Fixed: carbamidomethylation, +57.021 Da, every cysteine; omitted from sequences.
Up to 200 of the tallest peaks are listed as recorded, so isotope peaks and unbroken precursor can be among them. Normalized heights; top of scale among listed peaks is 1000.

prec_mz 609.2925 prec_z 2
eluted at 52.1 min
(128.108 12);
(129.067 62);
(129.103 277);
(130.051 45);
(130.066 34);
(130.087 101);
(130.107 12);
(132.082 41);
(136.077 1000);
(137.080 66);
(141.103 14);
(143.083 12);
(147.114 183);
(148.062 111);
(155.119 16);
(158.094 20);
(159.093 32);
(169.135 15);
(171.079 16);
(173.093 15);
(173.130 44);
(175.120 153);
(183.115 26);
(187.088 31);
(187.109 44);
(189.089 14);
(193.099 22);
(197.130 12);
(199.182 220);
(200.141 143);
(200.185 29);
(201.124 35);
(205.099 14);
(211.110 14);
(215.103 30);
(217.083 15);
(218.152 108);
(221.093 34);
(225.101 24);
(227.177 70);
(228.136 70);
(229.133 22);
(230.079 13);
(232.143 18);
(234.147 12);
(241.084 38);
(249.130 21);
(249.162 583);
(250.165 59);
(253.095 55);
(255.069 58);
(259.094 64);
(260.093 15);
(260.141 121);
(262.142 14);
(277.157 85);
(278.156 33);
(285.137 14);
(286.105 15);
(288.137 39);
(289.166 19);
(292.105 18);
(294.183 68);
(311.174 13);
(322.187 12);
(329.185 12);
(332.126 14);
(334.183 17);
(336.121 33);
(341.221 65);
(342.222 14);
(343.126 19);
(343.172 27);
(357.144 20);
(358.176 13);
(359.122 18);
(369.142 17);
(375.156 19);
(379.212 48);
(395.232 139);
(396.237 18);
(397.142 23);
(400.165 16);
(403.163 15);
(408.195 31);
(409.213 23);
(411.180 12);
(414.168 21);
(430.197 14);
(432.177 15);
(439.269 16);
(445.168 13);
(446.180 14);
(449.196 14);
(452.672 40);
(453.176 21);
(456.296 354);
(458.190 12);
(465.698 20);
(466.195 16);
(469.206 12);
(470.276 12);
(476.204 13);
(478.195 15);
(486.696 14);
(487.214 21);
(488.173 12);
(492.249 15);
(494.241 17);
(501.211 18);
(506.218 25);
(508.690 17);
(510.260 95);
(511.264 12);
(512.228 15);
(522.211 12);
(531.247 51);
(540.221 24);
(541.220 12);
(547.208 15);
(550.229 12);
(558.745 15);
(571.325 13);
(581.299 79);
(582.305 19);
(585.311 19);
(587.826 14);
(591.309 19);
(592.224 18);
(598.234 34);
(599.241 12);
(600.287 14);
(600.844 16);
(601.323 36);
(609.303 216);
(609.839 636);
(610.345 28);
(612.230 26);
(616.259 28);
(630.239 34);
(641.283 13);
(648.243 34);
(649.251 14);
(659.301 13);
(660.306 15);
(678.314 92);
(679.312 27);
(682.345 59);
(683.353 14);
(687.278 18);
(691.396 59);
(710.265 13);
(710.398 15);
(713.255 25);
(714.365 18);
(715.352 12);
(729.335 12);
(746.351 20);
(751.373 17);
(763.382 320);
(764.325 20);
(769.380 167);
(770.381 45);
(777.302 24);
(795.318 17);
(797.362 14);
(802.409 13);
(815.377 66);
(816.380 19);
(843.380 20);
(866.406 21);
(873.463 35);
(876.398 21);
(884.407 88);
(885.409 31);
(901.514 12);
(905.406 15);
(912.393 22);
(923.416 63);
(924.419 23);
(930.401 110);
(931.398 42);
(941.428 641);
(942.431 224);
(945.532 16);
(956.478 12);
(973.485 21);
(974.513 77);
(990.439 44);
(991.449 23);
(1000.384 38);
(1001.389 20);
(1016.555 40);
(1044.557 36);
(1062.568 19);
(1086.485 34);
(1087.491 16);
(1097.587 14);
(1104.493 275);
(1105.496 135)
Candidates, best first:
1. IYGDSTADTFK, probability 0.99
Theoretical neutral mass: 1216.5612 Da
Precursor error: +7.6 ppm
Intensity explained: 44%
Backbone bonds with an ion: 10 of 10
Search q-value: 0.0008
Measured neutral mass: 1216.570 Da
Specificity: one end was not made by the enzyme
Residues the ladder does not order: none
Ion assignments:
- y1, 147.114
- y2, 294.183
- y3, 395.232
- y4, 510.260
- y5, 581.299
- y6, 682.345
- y7, 769.380
- y8, 884.407
- y9, 941.428
- y10, 1104.493
- b2, 277.157
- b3, 334.183
- y1-H2O, 129.103
- y1-NH3, 130.087
- y4-H2O, 492.249
- y7-H2O, 751.373
- y9-H2O, 923.416
- y10-H2O, 1086.485
- a2, 249.162
- parent-H2O 2+, 600.287
- internal ST-H2O, 171.079
- internal TA, 173.093
- internal ST, 189.089
- internal YG-CO, 193.099
- internal DT, 217.083
- internal YG, 221.093
- internal YGD, 336.121
- internal DSTA, 375.156
- imm(Y), 136.077
- imm(Y) M+1, 137.080
- a2 M+1, 250.165
- y3 M+1, 396.237
- y4 M+1, 511.264
- y5 M+1, 582.305
- y6 M+1, 683.353
- y7 M+1, 770.381
- y8 M+1, 885.409
- y9-H2O M+1, 924.419
- y9 M+1, 942.431
- y10-H2O M+1, 1087.491
- y10 M+1, 1105.496

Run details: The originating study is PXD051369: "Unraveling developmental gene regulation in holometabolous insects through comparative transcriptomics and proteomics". Sample organism: Bombyx mori. The sample was digested using trypsin. Instrument: Orbitrap Exploris 480 (fragmentation by HCD).